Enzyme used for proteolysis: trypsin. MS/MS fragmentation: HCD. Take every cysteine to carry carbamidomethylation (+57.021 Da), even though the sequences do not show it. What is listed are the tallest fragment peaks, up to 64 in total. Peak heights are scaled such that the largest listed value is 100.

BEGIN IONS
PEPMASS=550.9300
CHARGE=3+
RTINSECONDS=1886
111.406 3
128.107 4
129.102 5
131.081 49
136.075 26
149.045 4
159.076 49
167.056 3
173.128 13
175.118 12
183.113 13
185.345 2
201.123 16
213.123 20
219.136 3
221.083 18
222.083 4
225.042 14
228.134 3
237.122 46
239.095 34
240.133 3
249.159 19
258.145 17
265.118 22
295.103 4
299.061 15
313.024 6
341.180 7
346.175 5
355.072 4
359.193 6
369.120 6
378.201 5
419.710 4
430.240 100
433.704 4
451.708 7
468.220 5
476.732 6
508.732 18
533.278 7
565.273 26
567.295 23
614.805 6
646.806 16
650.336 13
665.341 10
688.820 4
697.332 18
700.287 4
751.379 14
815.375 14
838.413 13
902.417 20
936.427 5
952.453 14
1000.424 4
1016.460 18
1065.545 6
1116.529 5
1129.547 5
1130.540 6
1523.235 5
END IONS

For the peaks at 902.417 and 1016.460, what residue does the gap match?
Gap of 114.043 observed, consistent with residue mass 114.043 for asparagine (N).

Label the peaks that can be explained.
y1 175.12 | y4 430.24 | y5 567.30 | y7 815.38 | y8 902.42 | y8 2+ 451.71 | y9 1016.46 | y9 2+ 508.73 | y10 1129.55 | y10 2+ 565.27 | y11 2+ 646.81 | y12 2+ 697.33 | b2 159.08 | b3 258.15 | b4 359.19 | y6-CH4SO 650.34 | y7-CH4SO 751.38 | y8-CH4SO 838.41 | y8-CH4SO 2+ 419.71 | y9-CH4SO 952.45 | y9-CH4SO 2+ 476.73 | y10-CH4SO 1065.55 | y10-CH4SO 2+ 533.28 | y11-CH4SO 2+ 614.81 | y12-NH3 2+ 688.82 | b3-H2O 240.13 | b4-H2O 341.18 | a2 131.08 | int(VT-CO) 173.13 | int(VT-H2O) 183.11 | int(VT) 201.12 | int(LN) 228.13 | int(TY-CO) 237.12 | int(TY) 265.12 | int(TYL) 378.20 | imm(Y) 136.08

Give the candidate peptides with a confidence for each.
SAVTYLNSTM(+15.99)HPGTR (0.90)

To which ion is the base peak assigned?
The peak at m/z 430.240 belongs to y4, i.e. the last 4 residues (PGTR), charge 1+.

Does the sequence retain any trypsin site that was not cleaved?
None.

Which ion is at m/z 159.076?
The annotation at m/z 159.076 is b2, which stands for the first 2 residues (SA), charge 1+.